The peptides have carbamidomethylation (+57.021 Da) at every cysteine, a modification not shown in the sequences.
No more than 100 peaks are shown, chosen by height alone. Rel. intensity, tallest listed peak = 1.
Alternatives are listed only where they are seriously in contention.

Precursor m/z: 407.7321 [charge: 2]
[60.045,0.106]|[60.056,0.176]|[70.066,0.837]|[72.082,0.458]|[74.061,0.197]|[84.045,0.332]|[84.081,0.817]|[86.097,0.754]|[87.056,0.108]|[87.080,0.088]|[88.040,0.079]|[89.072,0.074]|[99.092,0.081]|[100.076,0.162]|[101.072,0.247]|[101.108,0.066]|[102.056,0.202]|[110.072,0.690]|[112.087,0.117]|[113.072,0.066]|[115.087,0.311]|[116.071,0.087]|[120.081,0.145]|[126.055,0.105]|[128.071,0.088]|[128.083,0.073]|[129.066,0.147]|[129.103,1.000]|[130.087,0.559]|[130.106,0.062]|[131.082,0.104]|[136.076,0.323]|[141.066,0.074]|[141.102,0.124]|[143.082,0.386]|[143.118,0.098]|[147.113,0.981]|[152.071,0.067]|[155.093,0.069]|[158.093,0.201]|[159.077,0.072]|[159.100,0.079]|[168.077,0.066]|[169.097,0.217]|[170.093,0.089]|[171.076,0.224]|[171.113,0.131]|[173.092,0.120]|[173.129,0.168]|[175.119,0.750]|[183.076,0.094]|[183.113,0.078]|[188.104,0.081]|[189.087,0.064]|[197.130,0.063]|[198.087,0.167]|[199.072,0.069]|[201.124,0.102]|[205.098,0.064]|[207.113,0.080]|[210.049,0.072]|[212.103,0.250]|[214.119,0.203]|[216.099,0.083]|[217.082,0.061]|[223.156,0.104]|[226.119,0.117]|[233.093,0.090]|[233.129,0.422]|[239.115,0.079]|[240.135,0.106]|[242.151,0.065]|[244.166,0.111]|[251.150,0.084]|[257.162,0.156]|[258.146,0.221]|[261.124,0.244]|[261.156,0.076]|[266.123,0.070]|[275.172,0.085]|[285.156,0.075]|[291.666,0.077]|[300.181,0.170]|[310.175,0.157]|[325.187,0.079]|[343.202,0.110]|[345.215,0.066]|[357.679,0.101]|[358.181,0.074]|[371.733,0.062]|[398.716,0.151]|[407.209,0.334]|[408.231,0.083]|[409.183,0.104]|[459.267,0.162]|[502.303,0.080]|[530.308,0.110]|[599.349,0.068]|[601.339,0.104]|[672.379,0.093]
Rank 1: AAAAAAAAAR
Reliability: highly likely
Modified residues: none | Precursor error: +4.8 ppm | Share of listed intensity explained: 15% | Cleavages seen: 5 of 9 | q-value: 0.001 | Neutral mass: 813.450 Da | Order not shown by the fragments: none
Interpreted peaks: imm. R-NH3 at 112.09, a2 at 115.09, b2 at 143.08, y1-NH3 at 158.09, y1 at 175.12, b3 at 214.12, a4 at 257.16, b4 at 285.16, y5 at 459.27, y6 at 530.31, y7 at 601.34, y8 at 672.38

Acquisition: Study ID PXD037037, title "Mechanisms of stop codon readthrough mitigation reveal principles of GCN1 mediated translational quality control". The study's record names Caenorhabditis elegans and Homo sapiens. Protein digestion was performed with trypsin. How were the spectra acquired? On Q Exactive HF, using HCD.